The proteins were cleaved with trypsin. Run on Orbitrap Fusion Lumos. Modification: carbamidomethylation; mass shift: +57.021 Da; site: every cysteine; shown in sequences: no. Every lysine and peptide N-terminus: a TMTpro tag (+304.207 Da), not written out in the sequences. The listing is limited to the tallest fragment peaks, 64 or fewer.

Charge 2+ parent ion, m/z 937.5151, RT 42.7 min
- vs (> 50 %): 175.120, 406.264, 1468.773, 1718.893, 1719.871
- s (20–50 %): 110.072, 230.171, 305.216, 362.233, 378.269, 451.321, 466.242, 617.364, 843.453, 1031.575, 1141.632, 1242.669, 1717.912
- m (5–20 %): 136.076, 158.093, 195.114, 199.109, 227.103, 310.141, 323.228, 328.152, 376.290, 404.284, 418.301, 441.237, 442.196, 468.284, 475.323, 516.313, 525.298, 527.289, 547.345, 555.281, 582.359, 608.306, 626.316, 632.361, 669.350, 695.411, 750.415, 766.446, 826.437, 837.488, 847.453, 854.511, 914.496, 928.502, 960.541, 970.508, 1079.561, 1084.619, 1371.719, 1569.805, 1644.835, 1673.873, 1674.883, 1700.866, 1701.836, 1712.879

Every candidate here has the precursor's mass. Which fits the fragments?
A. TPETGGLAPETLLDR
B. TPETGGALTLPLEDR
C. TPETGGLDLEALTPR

Best fit: A
Matched fragment ions of the b and y series: 15 for A, 11 for B and 11 for C.

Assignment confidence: confident
Peak identities:
y1-NH3	158.093
y1	175.120
internal PE-CO	199.109
internal PE	227.103
whole tag	305.216
internal PET-H2O	310.141
internal PET	328.152
a1	378.269
b1	406.264
internal PETL	441.237
internal PETGG	442.196
a2	475.323
y4	516.313
internal PETGGL	555.281
y5	617.364
b3	632.361
internal PETLLD	669.350
y7-NH3	826.437
y7	843.453
b6	847.453
y8	914.496
prec-H2O++	928.502
b7	960.541
b8	1031.575
y10	1084.619
y11	1141.632
y12	1242.669
y13	1371.719
y14	1468.773